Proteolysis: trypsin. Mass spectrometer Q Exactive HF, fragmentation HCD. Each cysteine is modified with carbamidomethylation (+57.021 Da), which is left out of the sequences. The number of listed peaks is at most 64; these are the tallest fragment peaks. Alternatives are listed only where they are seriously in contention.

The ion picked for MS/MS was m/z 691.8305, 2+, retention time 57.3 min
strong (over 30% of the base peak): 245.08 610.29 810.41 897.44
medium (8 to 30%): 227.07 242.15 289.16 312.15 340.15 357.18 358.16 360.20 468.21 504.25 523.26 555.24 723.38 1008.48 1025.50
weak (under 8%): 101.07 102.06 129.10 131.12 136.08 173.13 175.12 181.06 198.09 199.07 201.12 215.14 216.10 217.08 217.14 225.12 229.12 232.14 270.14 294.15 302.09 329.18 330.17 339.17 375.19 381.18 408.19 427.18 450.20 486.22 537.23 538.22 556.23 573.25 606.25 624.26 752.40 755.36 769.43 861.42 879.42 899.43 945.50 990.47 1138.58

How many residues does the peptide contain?
A total of 13 residues.

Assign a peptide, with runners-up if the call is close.
  EDLQSSISYAGGR (99%)

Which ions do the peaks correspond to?
y(9) (897.44) | y(6) (610.29) | y(8) (810.41) | b(2) (245.08) | y(7) (723.38) | y(10) (1025.50) | y(4) (360.20) | y(5) (523.26) | internal LQ (242.15) | y(3) (289.16) | b(3)-H2O (340.15) | b(4)-H2O (468.21) | internal DLQ (357.18) | b(3) (358.16) | b(2)-H2O (227.07) | y(10)-H2O++ (504.25) | y(10)-NH3 (1008.48) | b(5)-H2O (555.24) | b(4) (486.22) | Q immonium (101.07) | internal SSIS (375.19) | a(2) (217.08) | internal SI (201.12) | y(11) (1138.58) | y(1) (175.12) | b(5) (573.25) | Y immonium (136.08) | internal QS (216.10) | internal QS-H2O (198.09) | internal DL (229.12) | internal LQS (329.18) | y(2) (232.14) | a(3) (330.17) | a(1) (102.06) | internal SI-CO (173.13) | b(7)-H2O (755.36)

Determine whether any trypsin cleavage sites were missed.
None present.

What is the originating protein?
GMP reductase (guaC, A0A3S6QU42, Liquorilactobacillus nagelii), residues 290 to 302; it is shared, with other genes numbering 1.